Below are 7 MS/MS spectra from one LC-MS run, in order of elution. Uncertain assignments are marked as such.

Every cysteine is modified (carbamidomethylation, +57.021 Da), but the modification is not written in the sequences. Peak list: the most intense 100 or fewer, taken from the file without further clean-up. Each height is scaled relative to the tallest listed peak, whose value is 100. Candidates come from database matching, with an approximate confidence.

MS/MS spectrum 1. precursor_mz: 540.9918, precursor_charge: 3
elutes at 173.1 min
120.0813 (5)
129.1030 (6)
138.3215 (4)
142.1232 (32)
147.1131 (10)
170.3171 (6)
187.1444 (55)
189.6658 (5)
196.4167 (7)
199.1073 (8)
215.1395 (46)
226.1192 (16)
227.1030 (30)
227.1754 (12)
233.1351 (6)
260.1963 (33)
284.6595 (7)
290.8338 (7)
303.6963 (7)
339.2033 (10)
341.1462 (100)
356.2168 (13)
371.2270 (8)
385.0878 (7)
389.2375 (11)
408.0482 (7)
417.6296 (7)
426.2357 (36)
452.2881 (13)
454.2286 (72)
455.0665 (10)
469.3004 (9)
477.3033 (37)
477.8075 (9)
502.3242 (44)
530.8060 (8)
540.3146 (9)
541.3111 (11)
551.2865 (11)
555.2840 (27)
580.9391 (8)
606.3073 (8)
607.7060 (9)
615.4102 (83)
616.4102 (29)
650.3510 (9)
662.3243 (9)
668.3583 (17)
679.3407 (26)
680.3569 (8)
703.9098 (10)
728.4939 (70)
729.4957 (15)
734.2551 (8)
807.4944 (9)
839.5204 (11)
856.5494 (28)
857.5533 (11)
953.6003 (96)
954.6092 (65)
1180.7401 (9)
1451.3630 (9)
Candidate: ITPENLPQILLQ(+0.98)LK
Posterior probability: 0.99
Theoretical neutral mass: 1619.9498 Da
Protein: Matrin-3 (MATR3, P43243)
Precursor neutral mass: 1619.954 Da
Assignments:
y1	147.1131
y2	260.1963
y3	389.2375
y4	502.3242
y5	615.4102
y6	728.4939
y7	856.5494
y8	953.6003
y8^2	477.3033
y10	1180.7401
y12^2	703.9098
b2	215.1395
b5	555.2840
b6	668.3583
y1-18	129.1030
y3-18	371.2270
y7-17	839.5204
b6-18	650.3510
a2	187.1444
int. TP	199.1073
int. PQ	226.1192
int. PE	227.1030
int. IL	227.1754
int. LPQ	339.2033
int. PEN	341.1462
int. LLQ(+0.98)	356.2168
int. LPQI	452.2881
int. PENL	454.2286
int. ILLQ(+0.98)	469.3004
int. PENLP	551.2865
int. PENLPQ	679.3407
y8^2 13C	477.8075
y5 13C	616.4102
y6 13C	729.4957
y7 13C	857.5533
y8 13C	954.6092

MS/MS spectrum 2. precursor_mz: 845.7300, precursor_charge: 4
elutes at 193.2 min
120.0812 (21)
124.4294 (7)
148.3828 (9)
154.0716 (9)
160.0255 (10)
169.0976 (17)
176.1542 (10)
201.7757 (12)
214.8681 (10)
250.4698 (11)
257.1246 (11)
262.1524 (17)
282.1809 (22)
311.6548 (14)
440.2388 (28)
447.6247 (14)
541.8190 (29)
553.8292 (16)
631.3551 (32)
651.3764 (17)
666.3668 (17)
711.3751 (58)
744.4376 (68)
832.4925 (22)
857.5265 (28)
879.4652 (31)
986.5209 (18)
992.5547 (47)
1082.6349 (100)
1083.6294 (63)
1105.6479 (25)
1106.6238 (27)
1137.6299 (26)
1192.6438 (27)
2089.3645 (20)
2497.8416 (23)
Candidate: QVIQQNPALLPALLQQLGQENPQLLQQISR selected as M+1
Posterior probability: 0.90
Theoretical neutral mass: 3377.8783 Da
Protein: UV excision repair protein RAD23 homolog A (RAD23A, P54725)
Precursor neutral mass: 3378.891 Da (M+1 peak)
Assignments:
y2	262.1524
y5	631.3551
y6	744.4376
y7	857.5265
y9	1082.6349
y9^2	541.8190
y20^2	1137.6299
b6	711.3751
b8	879.4652
b9	992.5547
b10	1105.6479
int. PA	169.0976
int. QQ	257.1246
int. PAL	282.1809
y9 13C	1083.6294

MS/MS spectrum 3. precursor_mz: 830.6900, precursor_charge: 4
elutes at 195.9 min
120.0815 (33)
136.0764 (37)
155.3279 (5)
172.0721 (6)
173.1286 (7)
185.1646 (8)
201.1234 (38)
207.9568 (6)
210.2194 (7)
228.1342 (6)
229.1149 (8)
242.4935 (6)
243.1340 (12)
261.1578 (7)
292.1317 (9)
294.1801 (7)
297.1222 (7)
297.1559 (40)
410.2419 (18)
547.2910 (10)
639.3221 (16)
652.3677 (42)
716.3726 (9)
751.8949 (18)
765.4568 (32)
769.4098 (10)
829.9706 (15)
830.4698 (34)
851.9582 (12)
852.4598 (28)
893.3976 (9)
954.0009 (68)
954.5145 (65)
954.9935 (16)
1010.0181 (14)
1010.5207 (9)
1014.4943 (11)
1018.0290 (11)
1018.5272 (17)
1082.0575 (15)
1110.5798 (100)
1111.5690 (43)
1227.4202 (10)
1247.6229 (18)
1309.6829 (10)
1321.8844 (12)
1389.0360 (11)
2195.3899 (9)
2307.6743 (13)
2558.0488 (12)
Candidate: DLPAQLLELYQQGFSLAALHPFVQPTHER selected as M+1
Posterior probability: 0.90
Theoretical neutral mass: 3317.7197 Da
Protein: Raftlin (RFTN1, Q14699)
Precursor neutral mass: 3318.731 Da (M+1 peak)
Assignments:
y5	639.3221
y9	1110.5798
y10	1247.6229
y12^2	716.3726
y13^2	751.8949
y15^2	851.9582
y17^2	954.0009
y18^2	1018.0290
y19^2	1082.0575
b2	229.1149
a2	201.1234
int. VQ	228.1342
int. LE	243.1340
int. YQ	292.1317
int. PAQ	297.1559
int. LPAQ	410.2419
int. PAQLLE	652.3677
immonium F	120.0815
immonium Y	136.0764
y15^2 13C	852.4598
y18^2 13C	1018.5272

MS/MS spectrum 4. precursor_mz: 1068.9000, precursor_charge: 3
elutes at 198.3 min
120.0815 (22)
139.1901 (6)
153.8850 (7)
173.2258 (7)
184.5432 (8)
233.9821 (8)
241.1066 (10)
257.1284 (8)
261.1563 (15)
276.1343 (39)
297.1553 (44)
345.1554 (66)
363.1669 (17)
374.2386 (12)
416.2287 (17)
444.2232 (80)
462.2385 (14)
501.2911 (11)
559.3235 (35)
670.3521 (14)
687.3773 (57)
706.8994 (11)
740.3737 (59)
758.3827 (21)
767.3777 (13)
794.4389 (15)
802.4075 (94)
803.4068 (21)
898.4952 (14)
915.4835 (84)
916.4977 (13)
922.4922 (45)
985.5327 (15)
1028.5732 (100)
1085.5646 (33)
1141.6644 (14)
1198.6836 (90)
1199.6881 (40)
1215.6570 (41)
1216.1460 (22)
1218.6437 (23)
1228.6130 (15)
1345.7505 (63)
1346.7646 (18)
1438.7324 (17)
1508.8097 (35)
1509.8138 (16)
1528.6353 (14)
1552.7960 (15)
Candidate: (+43.01)-FQSIPAQSGQASPLLQYFGILLDQGQLNK
Posterior probability: 0.90
Theoretical neutral mass: 3203.6615 Da
Protein: Clathrin heavy chain 2 (CLTCL1, P53675)
Precursor neutral mass: 3203.678 Da
Assignments:
y2	261.1563
y3	374.2386
y5	559.3235
y6	687.3773
y7	802.4075
y8	915.4835
y9	1028.5732
y10	1141.6644
y11	1198.6836
y12	1345.7505
y13	1508.8097
y6-17	670.3521
int. PAQ	297.1553
immonium F	120.0815
y7 13C	803.4068
y11 13C	1199.6881
y12 13C	1346.7646
y13 13C	1509.8138

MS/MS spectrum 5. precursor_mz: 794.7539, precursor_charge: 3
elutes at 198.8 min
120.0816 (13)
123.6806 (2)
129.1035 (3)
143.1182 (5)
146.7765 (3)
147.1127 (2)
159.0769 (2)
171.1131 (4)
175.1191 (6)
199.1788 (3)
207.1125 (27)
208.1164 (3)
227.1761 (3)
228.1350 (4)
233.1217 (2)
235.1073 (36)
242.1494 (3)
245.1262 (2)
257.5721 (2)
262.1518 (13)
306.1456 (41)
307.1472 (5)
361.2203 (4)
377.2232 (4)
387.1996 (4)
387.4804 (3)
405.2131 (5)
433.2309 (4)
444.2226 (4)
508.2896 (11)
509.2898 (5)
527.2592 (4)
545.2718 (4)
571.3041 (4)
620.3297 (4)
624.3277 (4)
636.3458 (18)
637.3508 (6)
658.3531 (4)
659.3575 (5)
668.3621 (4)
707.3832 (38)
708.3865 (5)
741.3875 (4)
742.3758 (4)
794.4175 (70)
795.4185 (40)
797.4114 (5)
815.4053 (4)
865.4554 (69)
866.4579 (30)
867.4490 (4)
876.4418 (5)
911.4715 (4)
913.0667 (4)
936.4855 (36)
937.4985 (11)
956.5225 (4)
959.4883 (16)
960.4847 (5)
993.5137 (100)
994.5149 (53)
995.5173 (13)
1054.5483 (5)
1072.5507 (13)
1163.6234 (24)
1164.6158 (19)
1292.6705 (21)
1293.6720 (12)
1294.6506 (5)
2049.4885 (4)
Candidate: SFAVGTLAETIQGLGAASAQFVSR selected as M+1
Posterior probability: 0.50
Not ruled out: SFAVGTLAETIQ(+0.98)GLGAASAQFVSR, 0.40
Deamidation and a 13C precursor both add about 1 Da.
Protein: Importin-4 (IPO4, Q8TEX9)
Precursor neutral mass: 2381.240 Da (M+1 peak)
Assignments, taking the likeliest candidate:
y1	175.1191
y2	262.1518
y3	361.2203
y4	508.2896
y5	636.3458
y6	707.3832
y8	865.4554
y8^2	433.2309
y9	936.4855
y10	993.5137
y12	1163.6234
b2	235.1073
b3	306.1456
b4	405.2131
b9	876.4418
y2-17	245.1262
b4-18	387.1996
b5-18	444.2226
b6-18	545.2718
b7-18	658.3531
b10-18	959.4883
a2	207.1125
precursor^3	794.4175
int. AV-28	143.1182
int. GT	159.0769
int. AV	171.1131
int. AVG	228.1350
int. IQ	242.1494
immonium F	120.0816
a2 13C	208.1164
b3 13C	307.1472
y4 13C	509.2898
y5 13C	637.3508
b7-18 13C	659.3575
y6 13C	708.3865
y8 13C	866.4579
b10-18 13C	960.4847
y10 13C	994.5149
y10 13C2	995.5173

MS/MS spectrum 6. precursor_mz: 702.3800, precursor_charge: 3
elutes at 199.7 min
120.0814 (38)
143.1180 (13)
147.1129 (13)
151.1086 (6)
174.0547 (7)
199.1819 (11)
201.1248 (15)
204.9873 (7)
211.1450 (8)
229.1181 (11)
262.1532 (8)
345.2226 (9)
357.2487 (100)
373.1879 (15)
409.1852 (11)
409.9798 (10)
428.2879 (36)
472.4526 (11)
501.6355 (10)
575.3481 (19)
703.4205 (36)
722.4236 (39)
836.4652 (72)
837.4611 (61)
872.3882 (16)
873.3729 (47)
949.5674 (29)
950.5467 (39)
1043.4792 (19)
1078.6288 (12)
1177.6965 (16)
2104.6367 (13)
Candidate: GLPFQANAQDIINFFAPLK selected as M+1
Posterior probability: 0.65
Not ruled out: GLPFQAN(+0.98)AQDIINFFAPLK, 0.10; GLPFQANAQ(+0.98)DIINFFAPLK, 0.05; GLPFQ(+0.98)ANAQDIINFFAPLK, 0.05
Protein: G-rich sequence factor 1 (GRSF1, Q12849)
Precursor neutral mass: 2104.118 Da (M+1 peak)
Assignments, taking the likeliest candidate:
y1	147.1129
y3	357.2487
y4	428.2879
y5	575.3481
y6	722.4236
y7	836.4652
a2	143.1180
int. DI-28	201.1248
int. LP	211.1450
int. DI	229.1181
int. PFQ	373.1879
int. NFF	409.1852
immonium F	120.0814
y7 13C	837.4611

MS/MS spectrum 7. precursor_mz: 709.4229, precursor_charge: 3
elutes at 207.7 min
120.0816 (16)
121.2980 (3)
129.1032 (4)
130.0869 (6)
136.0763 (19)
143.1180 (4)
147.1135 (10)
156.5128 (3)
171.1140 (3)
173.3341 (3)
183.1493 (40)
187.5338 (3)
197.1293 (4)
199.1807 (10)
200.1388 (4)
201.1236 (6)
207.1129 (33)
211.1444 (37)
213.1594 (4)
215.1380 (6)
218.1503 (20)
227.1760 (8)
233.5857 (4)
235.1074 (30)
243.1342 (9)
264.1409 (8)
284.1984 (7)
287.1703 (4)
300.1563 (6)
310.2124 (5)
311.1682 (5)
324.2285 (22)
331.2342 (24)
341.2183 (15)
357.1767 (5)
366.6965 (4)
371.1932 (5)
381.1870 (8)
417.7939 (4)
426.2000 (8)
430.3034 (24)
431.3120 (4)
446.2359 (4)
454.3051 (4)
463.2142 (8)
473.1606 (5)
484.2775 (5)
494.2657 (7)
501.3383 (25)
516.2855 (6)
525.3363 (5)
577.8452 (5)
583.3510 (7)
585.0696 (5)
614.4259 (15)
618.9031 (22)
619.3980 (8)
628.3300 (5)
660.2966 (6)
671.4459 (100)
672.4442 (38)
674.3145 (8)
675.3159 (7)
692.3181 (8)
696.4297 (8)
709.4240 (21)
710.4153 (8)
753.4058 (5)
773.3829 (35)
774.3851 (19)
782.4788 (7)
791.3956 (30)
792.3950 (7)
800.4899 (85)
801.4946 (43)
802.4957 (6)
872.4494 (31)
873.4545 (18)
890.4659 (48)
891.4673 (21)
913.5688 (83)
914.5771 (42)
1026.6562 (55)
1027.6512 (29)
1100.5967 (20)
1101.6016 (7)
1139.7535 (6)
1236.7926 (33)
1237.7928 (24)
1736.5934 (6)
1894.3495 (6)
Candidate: AYLDQTVVPILLQ(+0.98)GLAVLAK
Posterior probability: 0.99
Theoretical neutral mass: 2125.2398 Da
Protein: Protein dpy-30 homolog (DPY30, Q9C005)
Precursor neutral mass: 2125.247 Da
Assignments:
y1	147.1135
y2	218.1503
y3	331.2342
y4	430.3034
y5	501.3383
y6	614.4259
y7	671.4459
y8	800.4899
y9	913.5688
y10	1026.6562
y11	1139.7535
y12	1236.7926
y12^2	618.9031
b2	235.1074
b4	463.2142
b6	692.3181
b7	791.3956
b8	890.4659
b10	1100.5967
y1-18	129.1032
y1-17	130.0869
y2-18	200.1388
y2-17	201.1236
b6-18	674.3145
b7-18	773.3829
b8-18	872.4494
a2	207.1129
precursor^3	709.4240
int. GL-28	143.1180
int. GL	171.1140
int. PI-28	183.1493
int. VP	197.1293
int. IL-28	199.1807
int. PI	211.1444
int. VL	213.1594
int. LQ(+0.98)-28	215.1380
int. IL	227.1760
int. LQ(+0.98)	243.1342
int. LAV	284.1984
int. LQ(+0.98)G	300.1563
int. VPI	310.2124
int. PIL	324.2285
int. GLAV	341.2183
int. LDQ	357.1767
int. Q(+0.98)GLA	371.1932
immonium Y	136.0763
y7 13C	672.4442
b6-18 13C	675.3159
b7-18 13C	774.3851
b7 13C	792.3950
y8 13C	801.4946
y8 13C2	802.4957
b8-18 13C	873.4545
b8 13C	891.4673
y9 13C	914.5771
y10 13C	1027.6512
b10 13C	1101.6016
y12 13C	1237.7928

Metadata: Species: Homo sapiens. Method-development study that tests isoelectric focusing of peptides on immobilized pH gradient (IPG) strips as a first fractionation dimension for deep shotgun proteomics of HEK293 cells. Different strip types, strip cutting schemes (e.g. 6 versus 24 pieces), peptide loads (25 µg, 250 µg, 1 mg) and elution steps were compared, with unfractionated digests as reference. Conditions of this sample: run type: fraction series; strain: HEK293; material: cells; dose: 250 µg peptide; fraction: 03. Proteolysis: trypsin. Fragmentation mode: HCD.